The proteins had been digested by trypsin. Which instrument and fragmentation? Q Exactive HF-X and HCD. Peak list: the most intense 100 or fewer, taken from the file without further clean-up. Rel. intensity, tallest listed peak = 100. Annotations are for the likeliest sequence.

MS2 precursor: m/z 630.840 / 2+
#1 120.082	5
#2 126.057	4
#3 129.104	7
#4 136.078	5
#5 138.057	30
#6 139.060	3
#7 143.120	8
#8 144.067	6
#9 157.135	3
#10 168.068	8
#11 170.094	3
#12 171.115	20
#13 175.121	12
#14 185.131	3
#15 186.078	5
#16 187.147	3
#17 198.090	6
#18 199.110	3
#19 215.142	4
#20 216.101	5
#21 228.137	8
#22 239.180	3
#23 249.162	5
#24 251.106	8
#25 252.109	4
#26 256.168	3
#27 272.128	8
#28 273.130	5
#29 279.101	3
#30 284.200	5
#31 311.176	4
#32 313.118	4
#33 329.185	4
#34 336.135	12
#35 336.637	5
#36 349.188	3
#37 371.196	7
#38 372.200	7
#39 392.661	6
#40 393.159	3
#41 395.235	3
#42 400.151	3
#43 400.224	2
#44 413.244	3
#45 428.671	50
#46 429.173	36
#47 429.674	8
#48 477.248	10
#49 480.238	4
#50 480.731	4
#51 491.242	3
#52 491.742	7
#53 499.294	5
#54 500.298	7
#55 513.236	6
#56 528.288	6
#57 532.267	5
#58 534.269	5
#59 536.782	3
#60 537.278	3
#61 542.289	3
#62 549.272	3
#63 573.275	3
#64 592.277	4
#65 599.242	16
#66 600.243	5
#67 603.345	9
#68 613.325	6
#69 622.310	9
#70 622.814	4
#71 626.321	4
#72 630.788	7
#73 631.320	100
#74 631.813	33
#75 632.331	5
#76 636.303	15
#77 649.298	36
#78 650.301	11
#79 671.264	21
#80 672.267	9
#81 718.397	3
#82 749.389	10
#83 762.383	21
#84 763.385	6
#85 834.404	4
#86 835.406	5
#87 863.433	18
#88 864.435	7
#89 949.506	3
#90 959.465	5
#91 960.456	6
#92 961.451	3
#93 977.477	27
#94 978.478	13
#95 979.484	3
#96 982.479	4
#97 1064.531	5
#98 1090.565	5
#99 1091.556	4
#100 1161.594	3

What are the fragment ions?
y1 +R = 175.121, y3 +SS = 349.188, y4 +Q = 477.248, y5 +D = 592.277, y6 +G = 649.298, y7 +L = 762.383, y8 +T = 863.433, y9 +N = 977.477, y10 +I = 1090.565, y11 +A = 1161.594, b2 +VA = 171.115, b3 +I = 284.200, b5 +NT = 499.294, y9-H2O = 959.465, y9-NH3 = 960.456, y9-H2O^2 = 480.238, y9-NH3^2 = 480.731, y10-H2O^2 = 536.782, a2 = 143.120, internal-INT-H2O = 311.176, internal-INT = 329.185, internal-AINT = 400.224, y6 M+1 = 650.301, y7 M+1 = 763.385, y8 M+1 = 864.435, y9-NH3 M+1 = 961.451, y9 M+1 = 978.478, y9 M+2 = 979.484

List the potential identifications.
VAINTLGDQSSR (99%)

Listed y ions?
y1, y3, y4, y5, y6, y7, y8, y9, y10 and y11.

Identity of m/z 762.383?
The ion at m/z 762.383 is y7, corresponding to the last 7 residues (LGDQSSR), charge 1+.

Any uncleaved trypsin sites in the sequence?
No missed cleavages.